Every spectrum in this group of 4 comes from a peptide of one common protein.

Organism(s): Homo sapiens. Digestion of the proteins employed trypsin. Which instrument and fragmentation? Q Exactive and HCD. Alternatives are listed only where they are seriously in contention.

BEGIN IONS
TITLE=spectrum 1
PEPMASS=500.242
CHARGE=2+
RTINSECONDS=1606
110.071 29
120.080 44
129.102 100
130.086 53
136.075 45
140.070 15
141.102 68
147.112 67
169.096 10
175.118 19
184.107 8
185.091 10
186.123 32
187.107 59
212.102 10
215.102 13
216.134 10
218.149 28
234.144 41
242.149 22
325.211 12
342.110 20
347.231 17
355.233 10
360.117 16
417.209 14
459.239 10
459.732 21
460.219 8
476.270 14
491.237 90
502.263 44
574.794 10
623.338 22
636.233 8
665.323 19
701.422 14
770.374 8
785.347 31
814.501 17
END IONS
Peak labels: {"129.102": "y1-H2O", "491.237": "precursor-H2O²⁺", "147.112": "y1", "130.086": "y1-NH3", "120.080": "imm. F", "234.144": "y2", "623.338": "y5", "347.231": "y3", "360.117": "b3-NH3", "476.270": "y4", "459.239": "y4-NH3", "212.102": "b2-H2O", "216.134": "y2-H2O", "636.233": "b5-NH3", "460.219": "b4-CH4SO", "770.374": "y6"}
Interpretation: QTM[Oxidation]FELSK (99%)

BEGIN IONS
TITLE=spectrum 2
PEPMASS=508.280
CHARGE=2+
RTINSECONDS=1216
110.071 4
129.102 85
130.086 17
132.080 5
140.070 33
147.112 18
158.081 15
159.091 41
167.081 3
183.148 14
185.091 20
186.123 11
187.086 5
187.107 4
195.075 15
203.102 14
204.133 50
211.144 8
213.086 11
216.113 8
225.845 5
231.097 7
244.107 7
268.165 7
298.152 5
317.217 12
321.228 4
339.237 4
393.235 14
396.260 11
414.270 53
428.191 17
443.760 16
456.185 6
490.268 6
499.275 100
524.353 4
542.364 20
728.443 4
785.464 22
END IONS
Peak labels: {"499.275": "precursor-H2O²⁺", "129.102": "y1-H2O", "414.270": "y4", "204.133": "y2", "159.091": "imm. W", "785.464": "y7", "542.364": "y5", "147.112": "y1", "130.086": "y1-NH3", "443.760": "y8²⁺", "203.102": "a2", "183.148": "PL-CO internal", "393.235": "y7²⁺", "317.217": "y3", "213.086": "b2-H2O", "396.260": "y4-H2O", "186.123": "y2-H2O", "216.113": "GW-CO internal", "211.144": "PL internal", "231.097": "b2", "244.107": "GW internal", "268.165": "PLG internal", "456.185": "b4-H2O", "339.237": "KPL internal", "728.443": "y6", "187.107": "y2-NH3"}
Interpretation: ETGWKPLGK (99%)

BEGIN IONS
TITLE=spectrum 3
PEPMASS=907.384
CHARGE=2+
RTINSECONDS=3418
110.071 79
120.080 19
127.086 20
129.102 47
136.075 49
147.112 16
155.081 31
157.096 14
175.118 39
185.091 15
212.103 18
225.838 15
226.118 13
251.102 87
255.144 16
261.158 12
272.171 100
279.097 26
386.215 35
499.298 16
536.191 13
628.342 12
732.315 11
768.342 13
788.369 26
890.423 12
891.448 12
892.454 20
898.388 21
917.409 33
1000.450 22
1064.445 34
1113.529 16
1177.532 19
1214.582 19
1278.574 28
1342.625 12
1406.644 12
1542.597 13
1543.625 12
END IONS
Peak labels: {"272.171": "y2", "251.102": "a2", "136.075": "imm. Y", "175.118": "y1", "386.215": "y3", "1064.445": "y8", "917.409": "y7", "1278.574": "y10", "279.097": "b2", "788.369": "y6", "1000.450": "y8-CH4SO", "898.388": "precursor-H2O²⁺", "1214.582": "y10-CH4SO", "1177.532": "y9", "212.103": "NP internal", "1113.529": "y9-CH4SO", "255.144": "y2-NH3", "499.298": "y4", "536.191": "b5", "1542.597": "b13", "768.342": "y13²⁺", "628.342": "y5", "1406.644": "y12", "732.315": "b7-H2O"}
Interpretation: DYEGATLM[Oxidation]EC[Carbamidomethyl]ELNPR (99%)

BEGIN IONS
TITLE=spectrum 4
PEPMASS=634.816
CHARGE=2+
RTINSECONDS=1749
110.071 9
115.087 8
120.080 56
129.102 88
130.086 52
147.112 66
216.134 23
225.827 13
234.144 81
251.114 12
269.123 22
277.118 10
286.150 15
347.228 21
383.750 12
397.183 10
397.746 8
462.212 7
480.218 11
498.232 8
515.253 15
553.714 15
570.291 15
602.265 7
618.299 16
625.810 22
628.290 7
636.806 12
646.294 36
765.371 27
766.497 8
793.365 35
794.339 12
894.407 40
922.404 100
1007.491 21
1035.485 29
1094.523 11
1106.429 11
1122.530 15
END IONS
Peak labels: {"922.404": "b7", "129.102": "y1-H2O", "234.144": "y2", "147.112": "y1", "120.080": "imm. F", "130.086": "y1-NH3", "894.407": "a7", "646.294": "b5", "793.365": "b6", "1035.485": "b8", "765.371": "a6", "216.134": "y2-H2O", "269.123": "b2-NH3", "625.810": "precursor-H2O²⁺", "1007.491": "a8", "347.228": "y3", "618.299": "a5", "570.291": "y9²⁺", "515.253": "b4", "1122.530": "b9", "286.150": "b2", "1094.523": "a9", "277.118": "FE internal", "397.183": "b6²⁺", "498.232": "b4-NH3", "628.290": "b5-H2O"}
Interpretation: ERQTMFELSK (99%)

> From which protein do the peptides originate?
Histone acetyltransferase KAT2A (KAT2A, Q92830).

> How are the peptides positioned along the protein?
ERQTMFELSK (250-259), QTMFELSK (252-259), DYEGATLMECELNPR (644-658), ETGWKPLGK (713-721).

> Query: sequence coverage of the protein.
34 of 837 amino acid residues (4%).